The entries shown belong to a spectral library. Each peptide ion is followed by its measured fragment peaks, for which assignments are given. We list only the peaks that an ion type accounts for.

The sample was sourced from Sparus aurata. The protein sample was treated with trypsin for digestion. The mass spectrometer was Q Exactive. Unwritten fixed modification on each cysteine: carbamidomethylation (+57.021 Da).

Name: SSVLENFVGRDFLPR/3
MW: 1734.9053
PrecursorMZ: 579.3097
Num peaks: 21
120.0804 36 immonium F
147.0756 17 a2
157.0601 5 b2-H2O
175.0705 15 b2
175.1180 12 y1
215.1379 5 internal-LE-CO
243.1328 5 internal-LE
255.1436 13 y2-NH3
256.1277 29 b3-H2O
272.1699 8 y2
274.1381 9 b3
430.7388 5 y7++
532.3212 23 y4
553.8063 6 y9++
610.8268 31 y10++
666.3419 9 y11-H2O++
675.3477 65 y11++
731.8894 100 y12++
781.4234 32 y13++
824.9400 7 y14++
843.4424 9 y7-NH3
Estimated probability: 99%

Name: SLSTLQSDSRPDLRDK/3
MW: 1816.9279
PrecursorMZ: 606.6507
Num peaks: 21
129.1018 13 y1-H2O
130.0858 4 y1-NH3
147.1121 8 y1
171.0756 4 internal-ST-H2O
173.1277 100 a2
189.0861 4 internal-ST
201.1224 30 b2
215.1379 5 internal-TL
270.1433 3 b3-H2O
371.1900 4 b4-H2O
493.7704 22 y8++
531.3223 26 y4
594.7997 8 y10++
649.8214 4 y11-H2O++
650.3168 6 y11-NH3++
658.8279 18 y11++
715.3694 17 y12++
765.8932 15 y13++
800.4035 8 y14-H2O++
800.9023 11 y14-NH3++
809.4088 67 y14++
Estimated probability: 99%

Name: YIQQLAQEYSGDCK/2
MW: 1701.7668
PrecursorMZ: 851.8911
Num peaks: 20
129.1019 29 y1-H2O
136.0751 98 immonium Y
147.1122 28 y1
249.1586 100 a2
257.1229 34 internal-QQ
277.1534 33 b2
307.1419 72 y2
370.2057 22 internal-IQQ
405.2119 42 b3
479.1902 30 y4
566.2218 52 y5
704.8088 33 y12-H2O++
729.2836 50 y6
858.3252 49 y7
969.3608 29 y8-NH3
986.3837 30 y8
1057.4194 100 y9
1170.5045 47 y10
1281.5375 21 y11-NH3
1298.5602 26 y11
Estimated probability: 99%